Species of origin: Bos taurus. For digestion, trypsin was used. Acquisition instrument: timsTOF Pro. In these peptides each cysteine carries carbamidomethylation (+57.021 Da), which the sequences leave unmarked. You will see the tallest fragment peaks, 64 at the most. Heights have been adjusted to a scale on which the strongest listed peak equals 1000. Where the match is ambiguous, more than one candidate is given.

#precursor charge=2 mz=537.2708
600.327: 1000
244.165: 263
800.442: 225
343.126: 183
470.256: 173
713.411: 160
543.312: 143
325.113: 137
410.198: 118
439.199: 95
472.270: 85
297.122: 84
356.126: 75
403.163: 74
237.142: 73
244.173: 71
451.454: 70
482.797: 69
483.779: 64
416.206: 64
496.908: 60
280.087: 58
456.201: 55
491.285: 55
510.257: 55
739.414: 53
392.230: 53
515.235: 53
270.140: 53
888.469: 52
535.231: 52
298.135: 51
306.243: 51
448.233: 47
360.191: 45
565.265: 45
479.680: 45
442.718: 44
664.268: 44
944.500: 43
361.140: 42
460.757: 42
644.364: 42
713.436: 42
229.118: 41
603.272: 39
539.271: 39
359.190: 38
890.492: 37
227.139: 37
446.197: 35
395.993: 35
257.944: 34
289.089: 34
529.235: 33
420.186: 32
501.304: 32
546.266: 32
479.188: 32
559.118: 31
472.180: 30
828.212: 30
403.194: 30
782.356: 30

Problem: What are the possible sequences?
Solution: EGSSIGAIDPK
Estimated probability: 99%

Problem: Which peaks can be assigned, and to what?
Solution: y2-NH3 227.139 | int. ID 229.118 | y2 244.165 | b4-H2O 343.126 | y3 359.190 | b4 361.140 | b5-H2O 456.201 | y4 472.270 | y5 543.312 | y6 600.327 | y7 713.411 | y8 800.442 | y10 944.500

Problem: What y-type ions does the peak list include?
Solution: y2, y3, y4, y5, y6, y7, y8 and y10.